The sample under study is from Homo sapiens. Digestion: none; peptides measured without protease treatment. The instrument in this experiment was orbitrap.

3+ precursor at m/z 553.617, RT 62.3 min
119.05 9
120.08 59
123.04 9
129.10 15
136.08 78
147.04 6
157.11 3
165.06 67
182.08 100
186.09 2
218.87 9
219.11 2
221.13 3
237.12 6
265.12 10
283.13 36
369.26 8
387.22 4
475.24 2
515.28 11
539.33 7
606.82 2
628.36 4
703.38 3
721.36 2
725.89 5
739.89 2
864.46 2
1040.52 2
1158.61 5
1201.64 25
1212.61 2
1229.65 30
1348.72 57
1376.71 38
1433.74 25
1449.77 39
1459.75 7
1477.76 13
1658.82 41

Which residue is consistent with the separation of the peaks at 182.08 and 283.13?
Delta = 101.05; match: threonine (T) (residue mass 101.05).

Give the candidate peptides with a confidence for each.
RVMQIGSRETAFTY, probability 0.99

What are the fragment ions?
| m/z | ion |
|---|---|
| 120.08 | F immonium |
| 136.08 | Y immonium |
| 182.08 | y1+ |
| 219.11 | internal AF |
| 265.12 | y2-H2O+ |
| 283.13 | y2+ |
| 387.22 | b3+ |
| 515.28 | b4+ |
| 606.82 | b11-NH3++ |
| 628.36 | b5+ |
| 1040.52 | b9-NH3+ |
| 1158.61 | b10+ |
| 1212.61 | b11-NH3+ |
| 1229.65 | b11+ |
| 1348.72 | a12+ |
| 1376.71 | b12+ |
| 1449.77 | a13+ |
| 1459.75 | b13-H2O+ |
| 1477.76 | b13+ |
| 1658.82 | precursor+ |

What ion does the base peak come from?
Peak at m/z 182.08, assigned y1+: the last residue (Y), charge 1+.

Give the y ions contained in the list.
y1 and y2.

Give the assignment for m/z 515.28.
That peak, m/z 515.28, is b4+: the first 4 residues (RVMQ), charge 1+.

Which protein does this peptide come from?
Protein Wnt-5a (WNT5A, P41221), residues 126 to 139.